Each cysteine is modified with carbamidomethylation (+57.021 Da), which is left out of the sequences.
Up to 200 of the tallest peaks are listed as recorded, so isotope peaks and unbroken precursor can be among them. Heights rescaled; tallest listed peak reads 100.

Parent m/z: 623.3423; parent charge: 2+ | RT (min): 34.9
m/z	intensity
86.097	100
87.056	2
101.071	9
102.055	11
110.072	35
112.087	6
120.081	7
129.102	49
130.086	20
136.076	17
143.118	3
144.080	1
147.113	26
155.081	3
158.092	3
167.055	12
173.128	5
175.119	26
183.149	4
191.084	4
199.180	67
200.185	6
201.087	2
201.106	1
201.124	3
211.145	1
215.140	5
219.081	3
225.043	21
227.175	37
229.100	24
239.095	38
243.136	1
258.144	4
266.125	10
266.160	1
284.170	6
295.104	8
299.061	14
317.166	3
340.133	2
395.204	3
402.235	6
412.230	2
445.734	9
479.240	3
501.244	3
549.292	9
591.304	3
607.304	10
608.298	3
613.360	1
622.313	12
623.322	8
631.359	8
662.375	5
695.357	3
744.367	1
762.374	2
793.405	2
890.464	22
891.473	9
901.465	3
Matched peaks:
ion	m/z
imm(L/I)	86.097
imm(Q)	101.071
imm(E)	102.055
imm(H)	110.072
y(1)-H2O	129.102
y(1)-NH3	130.086
y(1)	147.113
a(2)	199.180
a(2) isotope	200.185
PM-CO internal	201.106
LE-CO internal	215.140
b(2)	227.175
PM internal	229.100
LE internal	243.136
HQ internal	266.125
y(2)-H2O	266.160
y(2)	284.170
y(3)-NH3	395.204
y(3)	412.230
y(7)²⁺	445.734
PMLH internal	479.240
y(8)-H2O²⁺	501.244
y(4)	549.292
PMLHQ internal	607.304
y(5)	662.375
y(6)	793.405
y(7)	890.464
y(7) isotope	891.473
Peptide call: LLEPMLHQHK (almost certain)
Calculated mass: 1244.6700 Da; Precursor error: +0.1 ppm; Cleavages seen: 8 of 9; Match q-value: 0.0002; Neutral mass: 1244.670 Da; Order taken from the database: none

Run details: Biological source: Arabidopsis thaliana. Recorded for this sample: strain: Col-0; material: roots; treatment: naphthyl acetic acid; dose: 5 µM; time: 3 days after treatment (17 days growth); medium: 0.3x Murashige and Skoog, 1% sucrose, liquid; extract: anti-GFP co-immunoprecipitation of crosslinked microsomes. Digest: trypsin. Spectrometer: Q Exactive.